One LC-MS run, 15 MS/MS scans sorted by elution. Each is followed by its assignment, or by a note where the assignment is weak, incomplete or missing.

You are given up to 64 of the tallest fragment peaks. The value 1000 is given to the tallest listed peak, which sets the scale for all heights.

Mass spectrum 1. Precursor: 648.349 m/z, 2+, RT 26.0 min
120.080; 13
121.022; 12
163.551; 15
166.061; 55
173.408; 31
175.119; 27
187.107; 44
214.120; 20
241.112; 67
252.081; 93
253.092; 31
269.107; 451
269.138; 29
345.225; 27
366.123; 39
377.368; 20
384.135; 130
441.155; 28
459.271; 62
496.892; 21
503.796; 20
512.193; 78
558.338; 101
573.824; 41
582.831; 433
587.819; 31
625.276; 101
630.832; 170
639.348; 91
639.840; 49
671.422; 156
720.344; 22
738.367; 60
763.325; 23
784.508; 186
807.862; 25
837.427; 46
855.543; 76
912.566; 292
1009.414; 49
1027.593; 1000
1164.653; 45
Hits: {"MHDGALLVNVAR": "99%"}
From protein: Hydroxypyruvate reductase (FEAC_28300, A0A0D8FQ46)
Species: Ferrimicrobium acidiphilum
Fragment matches: {"y10": 1027.59, "b2": 269.11, "y11^2": 582.83, "y9": 912.57, "y7": 784.51, "y6": 671.42, "b3": 384.14, "y5": 558.34, "b6": 625.28, "prec-H2O^2": 639.35, "b5": 512.19, "y8": 855.54, "a2": 241.11, "y4": 459.27, "b7": 738.37, "prec-NH3^2": 639.84, "b8": 837.43, "y11": 1164.65, "y11-H2O^2": 573.82, "b3-H2O": 366.12, "int HD": 253.09, "b4": 441.16, "y3": 345.23, "y1": 175.12, "b7-H2O": 720.34, "int VN": 214.12}

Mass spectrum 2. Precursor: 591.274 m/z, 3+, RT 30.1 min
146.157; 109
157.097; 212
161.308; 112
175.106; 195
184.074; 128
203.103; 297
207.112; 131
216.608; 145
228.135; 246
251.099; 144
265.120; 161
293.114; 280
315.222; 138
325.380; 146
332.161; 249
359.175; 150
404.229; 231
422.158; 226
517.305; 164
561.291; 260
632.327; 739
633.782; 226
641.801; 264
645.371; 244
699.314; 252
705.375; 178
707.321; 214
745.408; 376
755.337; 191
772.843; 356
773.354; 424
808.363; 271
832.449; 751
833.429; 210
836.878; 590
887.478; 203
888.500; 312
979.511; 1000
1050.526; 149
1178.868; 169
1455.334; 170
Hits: {"VGAFDGYDADREGMLR": "90%"}
From protein: Vitamin B12-dependent ribonucleotide reductase (nrdJ, A0A0D8FYV7)
Species: Ferrimicrobium acidiphilum
Fragment matches: {"y15^2": 836.88, "y13^2": 772.84, "y14^2": 808.36, "y11^2": 641.80, "y12^2": 699.31, "b3": 228.14, "b2": 157.10}

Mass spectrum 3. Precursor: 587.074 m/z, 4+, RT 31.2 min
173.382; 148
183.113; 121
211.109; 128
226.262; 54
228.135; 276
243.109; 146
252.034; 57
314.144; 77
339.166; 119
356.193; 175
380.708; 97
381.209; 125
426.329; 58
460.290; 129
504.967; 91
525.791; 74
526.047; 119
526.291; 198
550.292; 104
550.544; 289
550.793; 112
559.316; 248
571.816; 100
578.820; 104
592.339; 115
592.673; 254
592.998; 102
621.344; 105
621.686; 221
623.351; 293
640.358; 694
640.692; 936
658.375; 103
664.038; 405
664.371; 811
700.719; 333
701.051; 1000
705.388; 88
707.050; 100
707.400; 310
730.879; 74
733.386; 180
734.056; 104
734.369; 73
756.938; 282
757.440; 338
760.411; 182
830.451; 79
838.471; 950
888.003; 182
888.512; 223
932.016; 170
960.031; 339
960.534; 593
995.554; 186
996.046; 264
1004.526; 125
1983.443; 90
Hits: {"LNQAGSVYVTRPSLVHYIATR": "99%"}
From protein: Quinone oxidoreductase 1 (qorA, A0A0D8FQQ3)
Species: Ferrimicrobium acidiphilum
Fragment matches: {"y14^2": 838.47, "y17^3+i": 640.69, "y18^3+i": 664.37, "y17^3": 640.36, "y17^2+i": 960.53, "y18^3": 664.04, "y17^2": 960.03, "y13^2+i": 757.44, "y12^2": 707.40, "y5": 623.35, "y13^2": 756.94, "b2": 228.14, "y14^3": 559.32, "y15^2+i": 888.51, "y18^2": 995.55, "y6": 760.41, "y15^2": 888.00, "b3": 356.19, "int NQ": 243.11, "y4": 460.29, "b2-NH3": 211.11, "b3-NH3": 339.17, "y15^3": 592.34, "y16^3": 621.34, "y6^2": 380.71, "y13^3": 504.97}

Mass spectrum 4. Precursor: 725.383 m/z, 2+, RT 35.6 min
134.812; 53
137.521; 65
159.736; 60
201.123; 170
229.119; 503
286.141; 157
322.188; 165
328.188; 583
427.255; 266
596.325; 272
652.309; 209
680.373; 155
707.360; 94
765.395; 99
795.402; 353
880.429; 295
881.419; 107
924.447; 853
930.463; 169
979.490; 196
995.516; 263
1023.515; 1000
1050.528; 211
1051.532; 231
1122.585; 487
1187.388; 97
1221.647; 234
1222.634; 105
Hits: {"VEVVVEDATVSFR": "99%"}
From protein: DNA polymerase III subunit beta (dnaN, A0A0D8FT37)
Species: Ferrimicrobium acidiphilum
Fragment matches: {"y9": 1023.52, "y8": 924.45, "b3": 328.19, "b2": 229.12, "y10": 1122.59, "y7": 795.40, "b4": 427.26, "y11": 1221.65, "a2": 201.12, "y2": 322.19, "y6": 680.37}

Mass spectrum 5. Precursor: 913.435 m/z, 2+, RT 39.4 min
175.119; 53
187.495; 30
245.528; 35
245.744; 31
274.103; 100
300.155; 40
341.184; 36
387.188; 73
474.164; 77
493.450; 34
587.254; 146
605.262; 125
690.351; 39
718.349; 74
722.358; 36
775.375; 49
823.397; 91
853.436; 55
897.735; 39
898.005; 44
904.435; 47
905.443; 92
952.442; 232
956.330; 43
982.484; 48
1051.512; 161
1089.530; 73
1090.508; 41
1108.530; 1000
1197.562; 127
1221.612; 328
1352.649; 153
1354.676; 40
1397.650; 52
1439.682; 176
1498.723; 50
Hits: {"SGELSMIGVETEEAFAR": "99%"}
From protein: Glucitol operon repressor (srlR, A0A0D8FQ15)
Species: Ferrimicrobium acidiphilum
Fragment matches: {"y10": 1108.53, "y11": 1221.61, "y8": 952.44, "y13": 1439.68, "y9": 1051.51, "y12": 1352.65, "b6-H2O": 587.25, "b6": 605.26, "b3": 274.10, "y7": 823.40, "b7": 718.35, "b4": 387.19, "y1": 175.12, "b8": 775.38, "prec-H2O^2": 904.44, "y10-H2O": 1090.51, "int GEL": 300.16, "a7": 690.35, "y6": 722.36}

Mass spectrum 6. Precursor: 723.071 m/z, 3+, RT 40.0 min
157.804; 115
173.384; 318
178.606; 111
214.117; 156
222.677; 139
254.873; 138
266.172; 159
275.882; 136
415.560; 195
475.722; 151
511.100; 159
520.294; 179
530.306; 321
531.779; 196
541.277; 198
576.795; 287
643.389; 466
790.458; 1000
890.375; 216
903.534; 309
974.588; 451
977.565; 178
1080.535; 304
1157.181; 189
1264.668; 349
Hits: {"LTANLNHTNTLAIFINQLR": "90%"}
From protein: Protein RecA (recA, A0A0D8FYH6)
Species: Ferrimicrobium acidiphilum
Fragment matches: {"y6": 790.46, "y5": 643.39, "y8": 974.59, "b12": 1264.67, "y4": 530.31, "b10": 1080.54}

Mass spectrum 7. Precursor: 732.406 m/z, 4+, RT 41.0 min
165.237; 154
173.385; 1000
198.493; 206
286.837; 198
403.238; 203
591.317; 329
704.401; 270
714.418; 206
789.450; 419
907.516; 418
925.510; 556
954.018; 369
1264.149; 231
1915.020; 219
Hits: {"LHPVALFELGPVVQRPTESAAILPDEK": "60%"}
Fragment matches: {"y17^2": 925.51, "b8": 907.52, "y18^2": 954.02}

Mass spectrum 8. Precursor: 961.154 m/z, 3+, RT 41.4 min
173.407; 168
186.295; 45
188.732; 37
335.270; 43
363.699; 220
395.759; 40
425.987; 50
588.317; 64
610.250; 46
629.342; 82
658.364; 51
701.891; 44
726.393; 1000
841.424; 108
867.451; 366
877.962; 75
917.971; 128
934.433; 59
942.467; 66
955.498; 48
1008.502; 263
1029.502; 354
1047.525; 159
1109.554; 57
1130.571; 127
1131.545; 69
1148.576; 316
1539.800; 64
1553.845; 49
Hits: {"FSGFGNPVQITPPPINSVSTDPPGVSGGR": "90%"}
From protein: Uncharacterized protein (FEAC_30370, A0A0D8FPM5)
Species: Ferrimicrobium acidiphilum
Fragment matches: {"y8": 726.39, "y18^2": 867.45, "y11": 1029.50, "b11": 1148.58, "y8^2": 363.70, "b10": 1047.53, "y19^2": 917.97, "b11-H2O": 1130.57, "y9": 841.42, "y7": 629.34, "b11-NH3": 1131.55, "y10": 942.47, "y16": 1539.80, "b9": 934.43, "b6": 610.25}

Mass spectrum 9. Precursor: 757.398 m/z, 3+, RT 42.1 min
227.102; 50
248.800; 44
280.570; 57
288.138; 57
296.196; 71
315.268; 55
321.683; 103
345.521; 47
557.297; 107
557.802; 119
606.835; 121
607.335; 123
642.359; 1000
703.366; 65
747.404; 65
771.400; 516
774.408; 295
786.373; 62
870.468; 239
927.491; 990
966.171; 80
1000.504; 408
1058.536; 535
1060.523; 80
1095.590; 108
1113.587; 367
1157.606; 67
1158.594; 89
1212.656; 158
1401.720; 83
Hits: {"VTILEM(+15.99)APEIVMGVEPEIQR": "90%"}
From protein: Dihydrolipoyl dehydrogenase (pdhD1, A0A0D8FUU0)
Species: Ferrimicrobium acidiphilum
Fragment matches: {"y5": 642.36, "y8": 927.49, "y9": 1058.54, "y6": 771.40, "b9": 1000.50, "b10": 1113.59, "b7": 774.41, "y7": 870.47, "b11": 1212.66, "y5^2": 321.68, "b3-H2O": 296.20, "y10": 1157.61, "b6": 703.37, "int VMG": 288.14, "int PE": 227.10}

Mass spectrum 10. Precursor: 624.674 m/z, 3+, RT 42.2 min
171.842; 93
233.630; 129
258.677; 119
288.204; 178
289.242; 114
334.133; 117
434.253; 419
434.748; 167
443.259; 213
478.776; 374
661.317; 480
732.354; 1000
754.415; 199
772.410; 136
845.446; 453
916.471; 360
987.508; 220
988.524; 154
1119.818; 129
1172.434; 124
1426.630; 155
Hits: {"QQLSTITLAAIAEEDLR": "90%"}
From protein: HTH-type transcriptional regulator IscR (iscR, A0A0D8FUL1)
Species: Ferrimicrobium acidiphilum
Fragment matches: {"y6": 732.35, "y5": 661.32, "y7": 845.45, "y8": 916.47, "y9": 987.51, "b7-H2O": 754.42, "y2": 288.20, "b7": 772.41}

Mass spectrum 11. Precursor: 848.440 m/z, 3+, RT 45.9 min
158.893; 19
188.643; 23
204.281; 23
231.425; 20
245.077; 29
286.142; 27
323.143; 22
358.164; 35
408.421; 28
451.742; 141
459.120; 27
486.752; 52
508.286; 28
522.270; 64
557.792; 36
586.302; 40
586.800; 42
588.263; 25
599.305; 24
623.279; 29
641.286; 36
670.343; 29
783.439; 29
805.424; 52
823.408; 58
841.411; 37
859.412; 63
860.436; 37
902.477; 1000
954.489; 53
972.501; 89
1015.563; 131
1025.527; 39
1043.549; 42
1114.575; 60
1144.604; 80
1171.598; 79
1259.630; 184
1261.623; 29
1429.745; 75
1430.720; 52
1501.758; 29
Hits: {"ETQQTASLIAAGLDELPSMEVIAR": "90%"}
From protein: Glutamate decarboxylase (gadB, A0A0D8FW59)
Species: Ferrimicrobium acidiphilum
Fragment matches: {"y8": 902.48, "y11": 1259.63, "y8^2": 451.74, "y9": 1015.56, "b9": 972.50, "y10": 1144.60, "b12": 1171.60, "y13": 1429.75, "b8": 859.41, "b11": 1114.58, "b9-H2O": 954.49, "y7": 805.42, "b10-H2O": 1025.53, "b8-H2O": 841.41, "b6-H2O": 641.29, "int LDE": 358.16, "int DE": 245.08, "y9^2": 508.29, "int GLD": 286.14, "b5": 588.26}

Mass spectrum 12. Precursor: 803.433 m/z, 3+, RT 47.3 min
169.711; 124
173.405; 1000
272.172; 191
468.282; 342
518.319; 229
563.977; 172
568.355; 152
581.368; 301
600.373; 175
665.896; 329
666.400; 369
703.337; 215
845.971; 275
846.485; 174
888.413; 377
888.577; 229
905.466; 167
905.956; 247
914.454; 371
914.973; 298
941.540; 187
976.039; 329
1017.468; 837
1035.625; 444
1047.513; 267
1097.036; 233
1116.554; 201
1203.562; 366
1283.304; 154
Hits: {"SPLAVLPPLFVASVENANTSEPR": "90%"}
From protein: HPP family protein (FEAC_27320, A0A0D8FQI5)
Species: Ferrimicrobium acidiphilum
Fragment matches: {"y9": 1017.47, "b10": 1035.63, "y8": 888.41, "y11": 1203.56, "b5": 468.28, "b6": 581.37, "y17-NH3^2": 905.96, "y6": 703.34, "y2": 272.17, "y17-H2O^2": 905.47}

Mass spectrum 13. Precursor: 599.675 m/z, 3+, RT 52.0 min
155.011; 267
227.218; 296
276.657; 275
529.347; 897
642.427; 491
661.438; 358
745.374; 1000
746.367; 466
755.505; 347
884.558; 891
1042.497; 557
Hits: {"IPC(+57.02)LFNPAELLLQLR": "90%"}
From protein: LysM domain protein (FEAC_27610, A0A0D8FQV6)
Species: Ferrimicrobium acidiphilum
Fragment matches: {"b6": 745.37, "y4": 529.35, "y7": 884.56, "b9": 1042.50, "y5": 642.43, "y6": 755.51}

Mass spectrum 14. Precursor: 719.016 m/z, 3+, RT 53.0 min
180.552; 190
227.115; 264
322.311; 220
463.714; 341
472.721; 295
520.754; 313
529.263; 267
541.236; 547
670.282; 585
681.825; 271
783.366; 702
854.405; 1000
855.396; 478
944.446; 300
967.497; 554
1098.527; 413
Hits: {"C(+57.02)ATLPWNTLMIALEDAQAH": "90%"}
From protein: Zinc-dependent sulfurtransferase SufU (sufU, A0A0D8FY45)
Species: Ferrimicrobium acidiphilum
Fragment matches: {"y8": 854.41, "y7": 783.37, "y6": 670.28, "y9": 967.50, "y5": 541.24, "y10": 1098.53, "b8": 944.45, "y2": 227.12}

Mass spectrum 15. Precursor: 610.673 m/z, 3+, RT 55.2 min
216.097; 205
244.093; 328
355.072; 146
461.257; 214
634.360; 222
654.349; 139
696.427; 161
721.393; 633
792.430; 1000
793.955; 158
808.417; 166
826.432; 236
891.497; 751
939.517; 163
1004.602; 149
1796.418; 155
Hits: {"NEPSLIATLVASMATALK": "90%"}
From protein: Phosphoribosylformylglycinamidine cyclo-ligase (purM, A0A0D8FWI1)
Species: Ferrimicrobium acidiphilum
Fragment matches: {"y8": 792.43, "y9": 891.50, "y7": 721.39, "b2": 244.09, "b8": 826.43, "y6": 634.36, "a2": 216.10, "b8-H2O": 808.42, "b9": 939.52, "b6": 654.35}

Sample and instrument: Species: Ferrimicrobium acidiphilum DSM 19497. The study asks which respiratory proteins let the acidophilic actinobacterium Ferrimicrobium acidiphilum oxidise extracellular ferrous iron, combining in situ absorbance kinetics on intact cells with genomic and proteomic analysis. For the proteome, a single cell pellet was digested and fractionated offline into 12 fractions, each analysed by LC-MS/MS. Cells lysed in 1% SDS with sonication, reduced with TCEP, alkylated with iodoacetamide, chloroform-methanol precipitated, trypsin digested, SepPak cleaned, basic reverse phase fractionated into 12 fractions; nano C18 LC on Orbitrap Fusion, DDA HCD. Recorded for this sample: strain: DSM 19497; material: cells. Digest: trypsin. Recorded with HCD fragmentation (instrument: Orbitrap Fusion).